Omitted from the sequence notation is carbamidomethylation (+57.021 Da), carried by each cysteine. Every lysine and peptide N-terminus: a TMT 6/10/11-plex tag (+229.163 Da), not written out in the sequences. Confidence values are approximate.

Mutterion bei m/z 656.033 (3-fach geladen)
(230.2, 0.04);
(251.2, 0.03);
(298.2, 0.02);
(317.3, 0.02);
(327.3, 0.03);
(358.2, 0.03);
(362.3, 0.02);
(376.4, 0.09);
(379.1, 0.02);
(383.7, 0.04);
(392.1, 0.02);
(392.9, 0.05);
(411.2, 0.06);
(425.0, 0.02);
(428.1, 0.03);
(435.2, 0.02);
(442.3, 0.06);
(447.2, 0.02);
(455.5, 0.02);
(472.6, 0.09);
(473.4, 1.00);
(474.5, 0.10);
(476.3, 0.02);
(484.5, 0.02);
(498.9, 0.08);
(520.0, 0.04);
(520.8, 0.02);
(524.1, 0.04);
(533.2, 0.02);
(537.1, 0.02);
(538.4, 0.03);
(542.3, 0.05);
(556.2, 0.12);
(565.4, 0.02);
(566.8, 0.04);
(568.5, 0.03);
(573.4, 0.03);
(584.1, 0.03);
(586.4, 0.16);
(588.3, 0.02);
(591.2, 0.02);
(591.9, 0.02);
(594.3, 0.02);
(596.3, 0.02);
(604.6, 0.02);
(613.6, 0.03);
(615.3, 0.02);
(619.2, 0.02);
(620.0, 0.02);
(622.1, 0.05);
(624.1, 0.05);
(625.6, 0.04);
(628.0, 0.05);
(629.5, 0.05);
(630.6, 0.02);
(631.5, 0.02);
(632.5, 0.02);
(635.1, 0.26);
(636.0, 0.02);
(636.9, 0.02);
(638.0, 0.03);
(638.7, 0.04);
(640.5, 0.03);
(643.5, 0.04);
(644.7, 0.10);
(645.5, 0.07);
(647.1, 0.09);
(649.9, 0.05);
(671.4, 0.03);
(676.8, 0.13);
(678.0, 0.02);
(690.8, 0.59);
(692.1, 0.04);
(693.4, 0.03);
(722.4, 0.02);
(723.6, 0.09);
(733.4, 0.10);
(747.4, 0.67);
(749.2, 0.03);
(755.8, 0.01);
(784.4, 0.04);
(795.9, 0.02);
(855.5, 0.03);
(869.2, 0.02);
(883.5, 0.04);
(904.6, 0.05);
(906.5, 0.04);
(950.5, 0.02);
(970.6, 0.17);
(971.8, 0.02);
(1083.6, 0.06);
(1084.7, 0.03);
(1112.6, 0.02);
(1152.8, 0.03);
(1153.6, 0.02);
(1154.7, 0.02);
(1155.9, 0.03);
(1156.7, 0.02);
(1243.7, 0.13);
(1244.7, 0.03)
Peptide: GAPESIADLCHLPK
P(correct): 99%
Modifications: only the fixed ones
Molecular formula: C81[13C]8H146N20[15N]2O25S
Cleavages seen: 10 of 13
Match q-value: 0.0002
Protein: Ion-transporting P-type ATPase (PAPYR_7381, A0ABQ8UD79)
Protein's organism: Paratrimastix pyriformis
Observed mass: 1965.077 Da
Annotation: 358.2 = b(2), 376.4 = y(1), 442.3 = y(5) 2+, 473.4 = y(2), 474.5 = y(2) 13C, 556.2 = y(7) 2+, 568.5 = y(3)-H2O, 586.4 = y(3), 671.4 = b(5), 690.8 = b(11) 2+, 723.6 = y(4), 747.4 = b(12) 2+, 784.4 = b(6), 855.5 = b(7), 883.5 = y(5), 970.6 = b(8), 1083.6 = b(9), 1084.7 = b(9) 13C, 1243.7 = b(10), 1244.7 = b(10) 13C

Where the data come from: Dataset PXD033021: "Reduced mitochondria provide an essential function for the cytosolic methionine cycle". The sample was obtained from Paratrimastix pyriformis. Conditions of this sample: material: cells; tmt channels: differential centrifugation subcellular fractions (LOPIT). Proteolytic enzyme: trypsin. How were the spectra acquired? On Orbitrap Fusion, using CID. Low-resolution MS/MS; allow 0.5 m/z on fragment masses.